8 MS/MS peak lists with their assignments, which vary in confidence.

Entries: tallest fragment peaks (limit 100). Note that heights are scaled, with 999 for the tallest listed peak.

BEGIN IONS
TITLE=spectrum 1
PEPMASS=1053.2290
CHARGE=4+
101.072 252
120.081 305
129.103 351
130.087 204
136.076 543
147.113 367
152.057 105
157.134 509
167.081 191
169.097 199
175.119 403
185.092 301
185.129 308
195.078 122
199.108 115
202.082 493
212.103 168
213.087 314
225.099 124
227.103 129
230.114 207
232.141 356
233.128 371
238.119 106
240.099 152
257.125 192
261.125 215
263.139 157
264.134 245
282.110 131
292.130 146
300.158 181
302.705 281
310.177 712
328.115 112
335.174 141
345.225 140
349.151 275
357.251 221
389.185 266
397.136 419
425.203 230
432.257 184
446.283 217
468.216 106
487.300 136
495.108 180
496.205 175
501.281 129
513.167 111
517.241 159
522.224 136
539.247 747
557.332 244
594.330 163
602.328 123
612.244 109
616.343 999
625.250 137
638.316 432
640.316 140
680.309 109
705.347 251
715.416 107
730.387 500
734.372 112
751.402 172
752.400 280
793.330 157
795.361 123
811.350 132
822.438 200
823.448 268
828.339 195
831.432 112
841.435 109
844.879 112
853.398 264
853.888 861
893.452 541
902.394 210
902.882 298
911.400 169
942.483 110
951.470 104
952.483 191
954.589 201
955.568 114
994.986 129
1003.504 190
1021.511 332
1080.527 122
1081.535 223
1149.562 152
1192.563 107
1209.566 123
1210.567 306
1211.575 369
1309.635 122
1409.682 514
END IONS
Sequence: SNFSTQYPAS(+79.97)PPATQVPHNPGGQQQTPYQQYNPSSLGR (0.65); alternatively SNFSTQYPASPPATQVPHNPGGQQQT(+79.97)PYQQYNPSSLGR (0.05); alternatively SNFST(+79.97)QYPASPPATQVPHNPGGQQQTPYQQYNPSSLGR (0.05); alternatively SNFS(+79.97)TQYPASPPATQVPHNPGGQQQTPYQQYNPSSLGR (0.05)
Precursor neutral mass: 4208.887 Da
Identified fragments, assuming the first: imm(Q) (101.072), imm(F) (120.081), imm(Y) (136.076), y1 (175.119), b2 (202.082), int. PGG (212.103), y2 (232.141), y6-NH3²⁺ (300.158), y3 (345.225), b3 (349.151), int. QYP (389.185), y4 (432.257), y5-H2O (501.281), int. PYQQ (517.241), y6 (616.343), int. PYQQY (680.309), y12²⁺ (705.347), y7 (730.387), y8 (893.452), y9-H2O (1003.504), y9 (1021.511), y10 (1149.562), y12 (1409.682)

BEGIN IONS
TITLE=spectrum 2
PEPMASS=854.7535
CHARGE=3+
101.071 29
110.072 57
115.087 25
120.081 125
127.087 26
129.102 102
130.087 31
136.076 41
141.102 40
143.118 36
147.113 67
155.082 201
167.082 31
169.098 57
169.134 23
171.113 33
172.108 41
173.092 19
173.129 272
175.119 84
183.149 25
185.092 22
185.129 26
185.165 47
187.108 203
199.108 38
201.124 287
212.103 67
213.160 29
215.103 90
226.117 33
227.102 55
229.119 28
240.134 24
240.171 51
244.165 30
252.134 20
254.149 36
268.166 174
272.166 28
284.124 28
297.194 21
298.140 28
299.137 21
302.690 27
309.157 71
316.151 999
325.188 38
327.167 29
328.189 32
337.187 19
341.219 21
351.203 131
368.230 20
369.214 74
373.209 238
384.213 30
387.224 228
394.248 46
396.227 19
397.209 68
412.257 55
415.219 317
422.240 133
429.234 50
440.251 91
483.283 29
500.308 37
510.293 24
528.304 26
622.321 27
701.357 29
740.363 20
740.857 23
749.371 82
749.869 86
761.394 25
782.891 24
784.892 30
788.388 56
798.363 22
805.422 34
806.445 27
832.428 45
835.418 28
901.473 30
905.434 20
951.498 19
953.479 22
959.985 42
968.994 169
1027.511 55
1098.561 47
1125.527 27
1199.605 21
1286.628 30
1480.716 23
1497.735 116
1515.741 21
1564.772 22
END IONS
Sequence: SLDVIPGLTAPNSTAGS(+79.97)ISGRDPEK (0.95)
Chemical formula: C105H177N30O42P | Bonds covered: 10 of 24 | Precursor neutral mass: 2561.239 Da | Order taken from the database: S1-L2, P6-A10, P11-S17, G20-D22, P23-E24
Identified fragments: int. PG-CO (127.087), y1-H2O (129.102), y1-NH3 (130.087), int. AP-CO (141.102), int. GL-CO (143.118), y1 (147.113), int. PG (155.082), int. AP (169.098), int. GL (171.113), int. TA (173.092), a2 (173.129), int. VI-CO (185.165), y3²⁺ (187.108), int. PE-CO (199.108), b2 (201.124), int. PN (212.103), int. VI (213.160), int. DV (215.103), int. PE (227.102), int. LD (229.119), int. IPG (268.166), b3-H2O (298.140), int. PNS (299.137), b3 (316.151), int. LDV (328.189), int. PGLT (369.214), y3 (373.209), a4 (387.224), b4-H2O (397.209), b4 (415.219), int. PGLTA (440.251), a5 (500.308), b5-H2O (510.293), b5 (528.304), y6 (701.357), y15-H3PO4²⁺ (749.371), y15-H3PO4²⁺ 13C (749.869), y16-H3PO4²⁺ (784.892), y7 (788.388), y15²⁺ (798.363), y17-H3PO4²⁺ (835.418), y8 (901.473), y20-H3PO4²⁺ (968.994), y10-H3PO4 (1027.511), y11-H3PO4 (1098.561), y12-H3PO4 (1199.605), y13-H3PO4 (1286.628), y15-H3PO4 (1497.735)

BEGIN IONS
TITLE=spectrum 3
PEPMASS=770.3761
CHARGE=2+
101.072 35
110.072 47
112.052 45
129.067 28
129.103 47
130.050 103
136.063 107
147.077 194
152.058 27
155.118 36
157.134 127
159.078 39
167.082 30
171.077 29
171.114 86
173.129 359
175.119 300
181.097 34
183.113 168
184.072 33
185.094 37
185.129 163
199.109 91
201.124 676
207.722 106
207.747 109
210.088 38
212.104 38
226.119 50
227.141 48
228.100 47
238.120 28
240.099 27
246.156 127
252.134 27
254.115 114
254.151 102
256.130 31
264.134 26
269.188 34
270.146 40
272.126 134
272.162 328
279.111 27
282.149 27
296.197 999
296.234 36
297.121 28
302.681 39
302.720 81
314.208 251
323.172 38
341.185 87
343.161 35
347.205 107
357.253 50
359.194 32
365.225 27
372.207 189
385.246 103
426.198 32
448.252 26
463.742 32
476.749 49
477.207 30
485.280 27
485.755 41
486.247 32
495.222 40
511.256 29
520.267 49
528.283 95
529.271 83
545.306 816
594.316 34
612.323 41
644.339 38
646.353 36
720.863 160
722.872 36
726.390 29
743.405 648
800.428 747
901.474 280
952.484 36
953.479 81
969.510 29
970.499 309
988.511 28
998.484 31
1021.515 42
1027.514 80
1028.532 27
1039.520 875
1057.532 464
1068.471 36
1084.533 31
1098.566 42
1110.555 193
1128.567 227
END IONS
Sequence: LSLASS(+79.97)TGPTPTTAR (0.95)
Chemical formula: C61H107N18O26P | Bonds covered: 13 of 14 | Precursor neutral mass: 1538.738 Da | Order taken from the database: L1-S2
Identified fragments: int. LA-CO (157.134), int. AS (159.078), int. PT-CO (171.114), a2 (173.129), y1 (175.119), int. PT-H2O (181.097), b2-H2O (183.113), int. LA (185.129), int. PT (199.109), b2 (201.124), int. TGP-H2O (238.120), y2 (246.156), int. SLA-H2O (254.151), int. TGP (256.130), int. SLA (272.162), b3-H2O (296.197), b3 (314.208), y3 (347.205), a4 (357.253), int. SLAS (359.194), y7²⁺ (372.207), b4 (385.246), y4 (448.252), y10-H3PO4²⁺ (485.755), y5-NH3 (528.283), y11-H3PO4²⁺ (529.271), y5 (545.306), y6 (646.353), y7 (743.405), y8 (800.428), y9 (901.474), y10-H3PO4 (970.499), y11-H3PO4 (1057.532), y10 (1068.471), y12-H3PO4 (1128.567)

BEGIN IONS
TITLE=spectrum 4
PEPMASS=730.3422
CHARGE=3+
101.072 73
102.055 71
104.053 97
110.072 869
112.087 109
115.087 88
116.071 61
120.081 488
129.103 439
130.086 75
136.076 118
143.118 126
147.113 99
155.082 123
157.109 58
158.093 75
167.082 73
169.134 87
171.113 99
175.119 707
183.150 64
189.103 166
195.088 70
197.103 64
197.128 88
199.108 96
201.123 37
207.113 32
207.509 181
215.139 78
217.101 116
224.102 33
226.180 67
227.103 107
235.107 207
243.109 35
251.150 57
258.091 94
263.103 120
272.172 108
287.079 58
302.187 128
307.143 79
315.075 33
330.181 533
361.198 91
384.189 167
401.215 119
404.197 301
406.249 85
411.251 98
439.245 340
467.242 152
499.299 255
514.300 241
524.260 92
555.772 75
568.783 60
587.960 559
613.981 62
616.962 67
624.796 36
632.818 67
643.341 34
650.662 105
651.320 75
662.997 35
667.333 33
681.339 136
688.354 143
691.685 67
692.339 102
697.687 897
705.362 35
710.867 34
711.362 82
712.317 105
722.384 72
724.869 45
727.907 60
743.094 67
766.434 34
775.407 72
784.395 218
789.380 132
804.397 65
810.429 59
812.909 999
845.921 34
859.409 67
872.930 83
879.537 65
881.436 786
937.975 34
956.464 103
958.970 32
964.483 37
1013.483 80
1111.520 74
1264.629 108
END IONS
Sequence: S(+79.97)FLHGFRPGPGPESELPER (0.99)
Chemical formula: C95H142N27O31P | Bonds covered: 14 of 18 | Precursor neutral mass: 2188.005 Da | Order taken from the database: S1-F2, P8-G9, E13-S14, P17-E18
Identified fragments: imm(E) (102.055), imm(H) (110.072), imm(R-NH3) (112.087), imm(F) (120.081), int. PG (155.082), y1-H2O (157.109), y1-NH3 (158.093), y1 (175.119), int. HG (195.088), int. PE-CO (199.108), b2-H3PO4 (217.101), int. PE (227.103), int. LH (251.150), a2 (287.079), b2 (315.075), b3-H3PO4 (330.181), int. GFR (361.198), y3-NH3 (384.189), y3 (401.215), b4-H3PO4 (467.242), y4 (514.300), b5-H3PO4 (524.260), y10²⁺ (555.772), y16³⁺ (587.960), y12²⁺ (632.818), y5 (643.341), b13-H3PO4²⁺ (681.339), precursor-H3PO4³⁺ (697.687), y13²⁺ (710.867), b14-H3PO4²⁺ (724.869), y14-H2O²⁺ (775.407), y14²⁺ (784.395), b15-H3PO4²⁺ (789.380), y15-NH3²⁺ (804.397), y15²⁺ (812.909), b16-H3PO4²⁺ (845.921), y7 (859.409), y16-NH3²⁺ (872.930), y16²⁺ (881.436), y17²⁺ (937.975), y8 (956.464), b18-H3PO4²⁺ (958.970), y9 (1013.483), y12 (1264.629)

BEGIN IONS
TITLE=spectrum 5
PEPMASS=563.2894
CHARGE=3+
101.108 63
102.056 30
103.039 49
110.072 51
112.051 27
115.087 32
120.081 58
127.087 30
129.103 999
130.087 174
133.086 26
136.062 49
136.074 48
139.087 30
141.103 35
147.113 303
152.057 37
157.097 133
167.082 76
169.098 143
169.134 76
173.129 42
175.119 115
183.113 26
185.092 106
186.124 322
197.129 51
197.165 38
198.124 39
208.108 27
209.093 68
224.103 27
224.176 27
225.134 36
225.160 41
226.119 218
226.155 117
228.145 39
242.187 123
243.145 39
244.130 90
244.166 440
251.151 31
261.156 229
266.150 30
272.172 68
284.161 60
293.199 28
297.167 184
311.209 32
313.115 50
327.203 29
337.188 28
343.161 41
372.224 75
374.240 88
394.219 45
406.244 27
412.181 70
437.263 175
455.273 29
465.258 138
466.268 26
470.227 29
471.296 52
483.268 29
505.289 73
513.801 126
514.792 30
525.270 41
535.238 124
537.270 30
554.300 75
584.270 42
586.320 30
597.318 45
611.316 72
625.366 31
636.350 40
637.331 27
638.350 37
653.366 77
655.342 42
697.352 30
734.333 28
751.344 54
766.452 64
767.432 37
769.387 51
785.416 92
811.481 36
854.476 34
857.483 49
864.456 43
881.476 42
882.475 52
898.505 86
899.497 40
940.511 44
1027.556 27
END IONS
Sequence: SPVIS(+79.97)PTDSPRPLNK (0.90)
Chemical formula: C70H119N20O26P | Bonds covered: 8 of 14 | Precursor neutral mass: 1686.846 Da | Order taken from the database: S1-P2, I4-P6, T7-D8, S9-R11
Identified fragments: imm(K) (101.108), y1-H2O (129.103), y1-NH3 (130.087), y1 (147.113), a2 (157.097), b2-H2O (167.082), b2 (185.092), y2-H2O (243.145), y2-NH3 (244.130), y2 (261.156), b3-H2O (266.150), b3 (284.161), y3 (374.240), y7²⁺ (406.244), b5-H3PO4 (466.268), y4 (471.296), y10-NH3²⁺ (554.300), y11-H3PO4²⁺ (597.318), y7 (811.481), y9 (1027.556)

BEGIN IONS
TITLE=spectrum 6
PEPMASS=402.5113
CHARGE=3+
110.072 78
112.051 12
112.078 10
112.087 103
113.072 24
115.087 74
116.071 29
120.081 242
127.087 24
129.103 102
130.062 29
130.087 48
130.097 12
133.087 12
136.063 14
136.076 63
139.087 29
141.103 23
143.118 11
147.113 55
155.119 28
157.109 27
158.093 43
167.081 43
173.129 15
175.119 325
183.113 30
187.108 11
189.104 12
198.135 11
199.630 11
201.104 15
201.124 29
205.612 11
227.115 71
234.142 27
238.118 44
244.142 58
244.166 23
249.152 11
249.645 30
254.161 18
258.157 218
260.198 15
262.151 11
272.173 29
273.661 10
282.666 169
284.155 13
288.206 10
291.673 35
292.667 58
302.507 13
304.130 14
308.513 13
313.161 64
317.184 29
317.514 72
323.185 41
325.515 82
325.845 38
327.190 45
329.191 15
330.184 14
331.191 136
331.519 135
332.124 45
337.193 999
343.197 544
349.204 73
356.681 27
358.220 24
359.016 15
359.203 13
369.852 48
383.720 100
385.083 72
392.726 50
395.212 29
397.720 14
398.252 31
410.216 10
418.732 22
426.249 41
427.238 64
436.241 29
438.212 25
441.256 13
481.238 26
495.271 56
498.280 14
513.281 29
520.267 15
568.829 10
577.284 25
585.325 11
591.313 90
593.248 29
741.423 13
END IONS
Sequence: SRS(+79.97)IS(+79.97)PSRR (0.80); alternatively S(+79.97)RSIS(+79.97)PSRR (0.15)
Precursor neutral mass: 1204.512 Da
Identified fragments, assuming the first: imm(R-NH3) (112.087), y1-H2O (157.109), y1-NH3 (158.093), y1 (175.119), b2-NH3 (227.115), b2 (244.142), y4-H2O²⁺ (249.152), y4-NH3²⁺ (249.645), y4²⁺ (258.157), y5-H3PO4²⁺ (292.667), b3-H3PO4 (313.161), y6-H3PO4²⁺ (349.204), precursor-H3PO4³⁺ (369.852), b4-H3PO4 (426.249), y4-NH3 (498.280), b5-H3PO4 (593.248)

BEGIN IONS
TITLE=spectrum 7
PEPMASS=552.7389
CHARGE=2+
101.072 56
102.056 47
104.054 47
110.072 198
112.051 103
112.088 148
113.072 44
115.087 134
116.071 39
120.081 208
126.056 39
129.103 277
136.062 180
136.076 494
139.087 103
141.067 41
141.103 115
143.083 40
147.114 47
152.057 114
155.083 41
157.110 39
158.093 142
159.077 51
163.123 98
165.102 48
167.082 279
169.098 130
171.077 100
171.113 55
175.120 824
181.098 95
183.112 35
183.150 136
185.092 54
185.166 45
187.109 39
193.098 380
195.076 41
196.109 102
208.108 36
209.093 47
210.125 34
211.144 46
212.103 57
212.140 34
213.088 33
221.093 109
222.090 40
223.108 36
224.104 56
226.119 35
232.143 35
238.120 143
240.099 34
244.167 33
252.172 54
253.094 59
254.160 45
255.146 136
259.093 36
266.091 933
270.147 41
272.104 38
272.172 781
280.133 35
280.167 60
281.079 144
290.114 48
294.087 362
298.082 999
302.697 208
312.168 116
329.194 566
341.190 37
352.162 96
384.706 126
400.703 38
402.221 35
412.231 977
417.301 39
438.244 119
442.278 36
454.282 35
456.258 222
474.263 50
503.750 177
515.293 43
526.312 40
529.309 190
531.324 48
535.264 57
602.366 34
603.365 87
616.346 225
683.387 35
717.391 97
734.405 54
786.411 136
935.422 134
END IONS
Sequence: GYS(+79.97)TSSIPGR (0.98)
Chemical formula: C43H70N13O19P | Bonds covered: 8 of 9 | Precursor neutral mass: 1103.463 Da | Order taken from the database: G1-Y2
Identified fragments: imm(R-NH3) (112.088), imm(Y) (136.076), y1-H2O (157.110), y1-NH3 (158.093), y1 (175.120), a2 (193.098), b2 (221.093), y2 (232.143), b3-H3PO4 (290.114), y3-NH3 (312.168), y3 (329.194), y4 (442.278), precursor-H3PO4²⁺ (503.750), y5 (529.309), y6 (616.346), y7 (717.391), y8-H3PO4 (786.411)

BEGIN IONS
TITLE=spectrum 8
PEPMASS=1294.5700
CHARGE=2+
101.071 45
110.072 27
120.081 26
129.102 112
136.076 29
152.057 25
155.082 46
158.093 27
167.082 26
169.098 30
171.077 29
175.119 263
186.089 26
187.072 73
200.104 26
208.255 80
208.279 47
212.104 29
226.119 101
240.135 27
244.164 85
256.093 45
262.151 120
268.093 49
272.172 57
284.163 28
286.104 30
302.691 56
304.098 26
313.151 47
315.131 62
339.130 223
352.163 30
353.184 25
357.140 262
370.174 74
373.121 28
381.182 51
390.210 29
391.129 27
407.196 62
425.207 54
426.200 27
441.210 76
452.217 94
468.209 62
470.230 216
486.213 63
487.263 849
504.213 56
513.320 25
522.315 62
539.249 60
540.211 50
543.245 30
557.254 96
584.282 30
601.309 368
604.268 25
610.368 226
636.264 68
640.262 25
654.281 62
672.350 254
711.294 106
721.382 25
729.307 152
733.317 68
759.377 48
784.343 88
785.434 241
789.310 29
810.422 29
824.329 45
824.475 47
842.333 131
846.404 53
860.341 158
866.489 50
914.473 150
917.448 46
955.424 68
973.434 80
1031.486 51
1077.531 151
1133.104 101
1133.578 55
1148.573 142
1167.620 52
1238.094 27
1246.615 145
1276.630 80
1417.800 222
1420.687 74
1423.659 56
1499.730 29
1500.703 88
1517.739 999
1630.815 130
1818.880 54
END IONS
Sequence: ADSTLS(+79.97)DGMLPGSQAYELANPQSR (0.45); alternatively ADST(+79.97)LSDGMLPGSQAYELANPQSR (0.25); alternatively ADS(+79.97)TLSDGMLPGSQAYELANPQSR (0.25)
Precursor neutral mass: 2587.125 Da
Identified fragments, assuming the first: imm(Q) (101.071), imm(Y) (136.076), int. PG (155.082), y1-NH3 (158.093), y1 (175.119), int. AN (186.089), b2 (187.072), int. QA (200.104), int. NP (212.104), int. PQ (226.119), b3-H2O (256.093), y2 (262.151), int. DGM (304.098), int. PQS (313.151), b4-H2O (357.140), int. PGSQ (370.174), y3 (390.210), int. PGSQA (441.210), b5-H2O (470.230), y4 (487.263), b6-H3PO4 (557.254), y5-NH3 (584.282), y5 (601.309), y6 (672.350), b8-H3PO4 (729.307), y14²⁺ (759.377), y7 (785.434), b9-H3PO4 (860.341), y8 (914.473), b10-H3PO4 (973.434), y9 (1077.531), y10 (1148.573), y11 (1276.630), y13 (1420.687), y14-H2O (1499.730), y14-NH3 (1500.703), y14 (1517.739), y15 (1630.815), y17 (1818.880)

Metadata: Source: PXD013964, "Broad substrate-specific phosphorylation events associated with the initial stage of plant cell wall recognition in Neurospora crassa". The sample was prepared from Neurospora crassa. The study asks how Neurospora crassa changes protein phosphorylation in the first minutes after sensing plant cell wall-related sugars. Sucrose-grown wild-type mycelium was starved briefly, then shifted for 2 min to D-galacturonic acid plus L-rhamnose, D-glucose, D-xylose, cellobiose or glucomannodextrins, or kept for 1 h without carbon, with 4 biological replicates. Global proteome and IMAC-enriched phosphoproteome were measured label-free. Proteolysis: trypsin. Instrument for these spectra: Q Exactive.